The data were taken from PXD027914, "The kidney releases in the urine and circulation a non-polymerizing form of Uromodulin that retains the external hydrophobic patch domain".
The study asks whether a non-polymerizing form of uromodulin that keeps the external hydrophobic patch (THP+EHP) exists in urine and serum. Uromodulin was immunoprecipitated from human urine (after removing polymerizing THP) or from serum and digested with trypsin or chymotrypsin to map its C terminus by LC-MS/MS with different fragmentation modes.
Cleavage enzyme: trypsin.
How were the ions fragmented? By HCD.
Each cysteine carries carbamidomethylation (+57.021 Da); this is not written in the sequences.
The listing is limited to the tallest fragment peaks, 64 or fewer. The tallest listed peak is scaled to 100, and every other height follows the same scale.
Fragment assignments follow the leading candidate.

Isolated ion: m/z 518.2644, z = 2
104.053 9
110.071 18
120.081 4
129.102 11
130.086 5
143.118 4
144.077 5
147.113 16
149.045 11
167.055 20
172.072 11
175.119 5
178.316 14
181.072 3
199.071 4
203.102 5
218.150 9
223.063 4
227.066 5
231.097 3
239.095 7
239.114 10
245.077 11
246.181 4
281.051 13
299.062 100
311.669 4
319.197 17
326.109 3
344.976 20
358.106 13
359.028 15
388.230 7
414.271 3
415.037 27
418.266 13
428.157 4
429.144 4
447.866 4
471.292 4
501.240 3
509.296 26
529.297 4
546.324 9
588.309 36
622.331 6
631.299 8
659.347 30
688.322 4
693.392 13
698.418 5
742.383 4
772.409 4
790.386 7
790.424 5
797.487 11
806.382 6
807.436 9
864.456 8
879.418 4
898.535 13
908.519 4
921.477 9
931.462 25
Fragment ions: y3 (319.197); y1 (147.113); y6 (693.392); y4 (418.266); y1-H2O (129.102); b2 (172.072); y7 (807.436); y2 (218.150); y5 (546.324); y9 (921.477); y8 (864.456); y1-NH3 (130.086); a2 (144.077); y5-NH3 (529.297); immonium F (120.081); b4-NH3 (326.109)
First choice: NGGNFQVTAK
P(correct): 0.99
Mass error: -0.3 ppm | Backbone bonds with an ion: 9 of 9 | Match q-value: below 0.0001 | Order taken from the database: none
Probable second peptide in the scan: HTVNIGPAVK, charge 2, m/z 518.30; its peaks: b2 (239.114); y2 (246.181); y4 (414.271); y5 (471.292); b6 (622.331); y7 (698.418); b8 (790.424); y8 (797.487); y9 (898.535)